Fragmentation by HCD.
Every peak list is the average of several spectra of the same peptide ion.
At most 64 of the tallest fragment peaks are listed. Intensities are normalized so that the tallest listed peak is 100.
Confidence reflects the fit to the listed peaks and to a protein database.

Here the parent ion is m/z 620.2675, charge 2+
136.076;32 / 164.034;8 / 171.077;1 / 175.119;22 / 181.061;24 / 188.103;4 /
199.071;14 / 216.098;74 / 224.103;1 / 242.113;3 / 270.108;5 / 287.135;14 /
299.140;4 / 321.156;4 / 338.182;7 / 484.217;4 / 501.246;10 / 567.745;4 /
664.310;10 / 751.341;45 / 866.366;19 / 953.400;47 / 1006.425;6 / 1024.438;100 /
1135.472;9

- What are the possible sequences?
  * SQASDSYYYR | near certain, 99%

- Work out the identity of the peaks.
  175.12,y1
338.18,y2
501.25,y3
664.31,y4
751.34,y5
866.37,y6
953.40,y7
1024.44,y8
216.10,b2
287.14,b3
321.16,y2-NH3
484.22,y3-NH3
1006.43,y8-H2O
1135.47,y9-NH3
567.75,y9-H2O++
199.07,b2-NH3
270.11,b3-NH3
188.10,a2
136.08,immonium Y